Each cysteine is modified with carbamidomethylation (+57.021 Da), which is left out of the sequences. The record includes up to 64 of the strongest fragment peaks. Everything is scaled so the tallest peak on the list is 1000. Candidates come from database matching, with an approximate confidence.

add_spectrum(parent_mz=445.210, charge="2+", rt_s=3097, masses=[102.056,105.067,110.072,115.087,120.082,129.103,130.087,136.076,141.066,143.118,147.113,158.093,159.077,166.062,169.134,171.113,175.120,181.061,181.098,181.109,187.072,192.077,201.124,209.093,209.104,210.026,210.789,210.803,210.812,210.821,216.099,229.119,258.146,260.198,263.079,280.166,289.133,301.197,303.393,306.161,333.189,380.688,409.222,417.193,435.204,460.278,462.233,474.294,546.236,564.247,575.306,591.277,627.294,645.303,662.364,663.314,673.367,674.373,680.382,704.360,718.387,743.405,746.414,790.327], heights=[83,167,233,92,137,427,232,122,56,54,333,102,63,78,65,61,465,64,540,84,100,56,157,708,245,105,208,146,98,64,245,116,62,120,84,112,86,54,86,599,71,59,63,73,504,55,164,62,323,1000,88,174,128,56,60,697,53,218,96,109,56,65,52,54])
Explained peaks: a1 102.056 | y1-NH3 158.093 | y1 175.120 | int. VE-CO 201.124 | b2-H2O 209.093 | int. VE 229.119 | y2-NH3 289.133 | y2 306.161 | y6²⁺ 380.688 | y3-H2O 417.193 | y3 435.204 | y4-H2O 546.236 | y4 564.247 | y5-H2O 645.303 | y5 663.314
Interpretation: EPVEEMR (0.99)
PTMs: none
Elemental formula: C36H60N10O14S
Bond coverage: 6 of 6
Source protein: RH72958p (Dmel\CG2076, Q9VZ34)
Observed mass: 888.405 Da

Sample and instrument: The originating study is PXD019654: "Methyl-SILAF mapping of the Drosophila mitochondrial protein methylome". Species of origin: Drosophila melanogaster. Digested with trypsin. The experiment used HCD for fragmentation.